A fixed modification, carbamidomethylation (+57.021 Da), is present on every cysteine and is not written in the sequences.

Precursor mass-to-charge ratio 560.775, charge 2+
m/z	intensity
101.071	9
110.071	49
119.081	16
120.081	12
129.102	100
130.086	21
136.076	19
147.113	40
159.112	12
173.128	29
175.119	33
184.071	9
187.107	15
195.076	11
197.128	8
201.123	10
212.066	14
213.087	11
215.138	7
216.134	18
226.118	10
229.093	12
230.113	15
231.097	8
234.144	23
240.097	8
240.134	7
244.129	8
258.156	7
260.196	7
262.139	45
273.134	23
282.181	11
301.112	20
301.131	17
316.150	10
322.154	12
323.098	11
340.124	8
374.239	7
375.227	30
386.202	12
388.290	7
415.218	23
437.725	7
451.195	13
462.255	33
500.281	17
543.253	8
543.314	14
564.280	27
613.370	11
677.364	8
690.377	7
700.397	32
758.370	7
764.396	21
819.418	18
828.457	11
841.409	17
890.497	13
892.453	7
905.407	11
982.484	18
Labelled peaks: y1 (175.119) | y2 (322.154) | y3 (451.195) | y4 (564.280) | y5 (677.364) | y6 (764.396) | y7 (892.453) | b2 (229.093) | y2-CH4SO (258.156) | y4-CH4SO (500.281) | y6-CH4SO (700.397) | y7-CH4SO (828.457) | y7-H2O(2+) (437.725) | b2-NH3 (212.066) | b3-NH3 (340.124) | Q immonium (101.071)
Candidate: NNQSILEM[Oxidation]R
Reliability: highly likely
Other contenders: nothing close
PTMs: oxidation on M8
Matched intensity: 22%
Precursor neutral mass: 1119.535 Da

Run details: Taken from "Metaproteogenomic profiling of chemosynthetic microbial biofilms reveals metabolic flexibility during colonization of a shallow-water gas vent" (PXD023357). Recorded for this sample: organism: microbial mat metagenome (Epsilon- and Gammaproteobacteria); material: filamentous microbial biofilm; setting: shallow-water marine gas vent, about 3 m depth; extract: total protein, Laemmli buffer and urea, in-gel trypsin digest; method: label-free nanoLC-MS/MS, C18, Q Exactive HF, data-dependent acquisition. Protease for the digest: trypsin.